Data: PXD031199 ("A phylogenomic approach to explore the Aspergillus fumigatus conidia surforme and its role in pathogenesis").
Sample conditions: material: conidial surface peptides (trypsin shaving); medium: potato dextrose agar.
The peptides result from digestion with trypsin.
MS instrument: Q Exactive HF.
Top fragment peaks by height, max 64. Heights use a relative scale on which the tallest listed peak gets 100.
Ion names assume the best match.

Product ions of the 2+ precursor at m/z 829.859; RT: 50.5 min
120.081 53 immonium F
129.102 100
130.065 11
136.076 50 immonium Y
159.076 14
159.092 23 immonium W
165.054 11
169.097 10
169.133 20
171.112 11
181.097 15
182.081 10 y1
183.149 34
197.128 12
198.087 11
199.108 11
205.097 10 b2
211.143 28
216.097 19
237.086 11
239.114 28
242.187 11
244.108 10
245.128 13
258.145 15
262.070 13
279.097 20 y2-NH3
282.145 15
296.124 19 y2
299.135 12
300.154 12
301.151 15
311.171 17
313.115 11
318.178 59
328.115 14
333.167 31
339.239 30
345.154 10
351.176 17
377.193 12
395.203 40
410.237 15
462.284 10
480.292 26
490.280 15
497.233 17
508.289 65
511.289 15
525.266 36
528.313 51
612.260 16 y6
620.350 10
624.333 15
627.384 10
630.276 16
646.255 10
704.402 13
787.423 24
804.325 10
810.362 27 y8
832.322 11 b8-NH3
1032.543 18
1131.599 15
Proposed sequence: FGNGETGWPTTGGTNY [strong, 85%]
Calculated monoisotopic mass: 1657.7009 Da
Intensity explained: 18%
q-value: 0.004
From protein: glucan 1,3-beta-glucosidase (AFUA_1G11460, Q4WSV9)
Measured neutral mass: 1657.703 Da
Specificity: one end was not made by the enzyme
Order not fixed by the main ion series: F1-G2, N3-W8, P9-T10, T11-T14